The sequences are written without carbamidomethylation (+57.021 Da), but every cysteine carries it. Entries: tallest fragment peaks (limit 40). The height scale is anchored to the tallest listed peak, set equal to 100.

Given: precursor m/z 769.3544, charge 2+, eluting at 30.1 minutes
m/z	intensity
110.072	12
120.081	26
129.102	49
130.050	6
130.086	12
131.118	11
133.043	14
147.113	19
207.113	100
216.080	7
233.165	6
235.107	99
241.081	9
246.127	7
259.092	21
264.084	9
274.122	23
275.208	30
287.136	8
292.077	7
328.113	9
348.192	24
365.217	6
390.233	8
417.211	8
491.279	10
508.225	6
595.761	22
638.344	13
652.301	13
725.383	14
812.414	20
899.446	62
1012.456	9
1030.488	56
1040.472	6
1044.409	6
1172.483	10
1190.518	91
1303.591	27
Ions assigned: 120.08 imm. F, 129.10 y(1)-H2O+, 130.09 y(1)-NH3+, 133.04 imm. C(cam), 147.11 y(1)+, 207.11 a(2)+, 235.11 b(2)+, 246.13 int. IC-CO, 264.08 int. CM-CO, 274.12 int. IC, 275.21 y(2)+, 292.08 int. CM, 348.19 b(3)+, 390.23 y(3)+, 491.28 y(4)+, 508.23 b(4)+, 595.76 y(10)++, 638.34 y(5)+, 652.30 y(11)++, 725.38 y(6)+, 812.41 y(7)+, 899.45 y(8)+, 1030.49 y(9)+, 1190.52 y(10)+, 1303.59 y(11)+
Top candidate: SFICMSSSFTDKK
Match probability: 0.99
Could also be: n/a
Molecular formula: C66H104N16O22S2; Calculated monoisotopic mass: 1536.6953 Da; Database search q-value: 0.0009; Protein match: Butyryl-CoA:acetate CoA-transferase (HMP0721_2252, E6MJR7); Protein positions: 358-370; Order not fixed by the main ion series: S1-F2

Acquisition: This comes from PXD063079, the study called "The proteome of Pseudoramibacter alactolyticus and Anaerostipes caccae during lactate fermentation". Organisms in this study: Anaerostipes caccae and Pseudoramibacter alactolyticus. Recorded for this sample: material: cells; time: mid-exponential phase. Digestion was done with trypsin. Peptides were fragmented with HCD and the spectra were recorded on Q Exactive.